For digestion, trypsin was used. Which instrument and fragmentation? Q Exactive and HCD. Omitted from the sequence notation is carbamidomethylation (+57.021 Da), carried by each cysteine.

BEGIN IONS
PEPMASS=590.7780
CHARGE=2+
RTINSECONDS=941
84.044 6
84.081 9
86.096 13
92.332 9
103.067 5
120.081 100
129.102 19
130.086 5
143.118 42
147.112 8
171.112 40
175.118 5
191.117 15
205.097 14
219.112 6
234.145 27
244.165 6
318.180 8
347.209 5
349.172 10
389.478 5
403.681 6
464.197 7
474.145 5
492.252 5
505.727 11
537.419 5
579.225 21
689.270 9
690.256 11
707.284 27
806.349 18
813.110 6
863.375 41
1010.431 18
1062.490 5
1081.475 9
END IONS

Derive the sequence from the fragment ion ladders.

Since the precursor at m/z 590.7780 has charge 2+, its neutral mass is 1179.541 Da.

The y-ion series, read from the C-terminus, with a start of 19.018 (water plus a proton):
y1 147.112: +128.094 = K
y2 234.145: +87.033 = S
y3 349.172: +115.027 = D
y4 464.197: +115.025 = D
y5 579.225: +115.028 = D
y6 707.284: +128.059 = Q
y7 806.349: +99.065 = V
y8 863.375: +57.026 = G
y9 1010.431: +147.056 = F
y10 1081.475: +71.044 = A
The last y ion falls 99.07 short of MH+, which corresponds to V

The b ladder begins at 1.007 (a proton) and is read from the N-terminus:
b2 171.112: +170.105 = possibly A + V, or G + L/I (order not shown)
b3 318.180: +147.068 = F

Record: peptide VAFGVQDDDSK, matched; mass 1179.541 Da, calculated.

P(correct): 0.99
Peak labels:
| m/z | ion |
|---|---|
| 147.112 | y1 |
| 234.145 | y2 |
| 349.172 | y3 |
| 464.197 | y4 |
| 579.225 | y5 |
| 707.284 | y6 |
| 806.349 | y7 |
| 403.681 | y7++ |
| 863.375 | y8 |
| 1010.431 | y9 |
| 505.727 | y9++ |
| 1081.475 | y10 |
| 171.112 | b2 |
| 318.180 | b3 |
| 129.102 | y1-H2O |
| 130.086 | y1-NH3 |
| 689.270 | y6-H2O |
| 690.256 | y6-NH3 |
| 143.118 | a2 |
| 191.117 | internal AF-CO |
| 205.097 | internal FG |
| 219.112 | internal AF |
| 474.145 | internal QDDD |
| 84.044 | Imm-Q-NH3 |
| 84.081 | Imm-K-NH3 |
| 120.081 | Imm-F |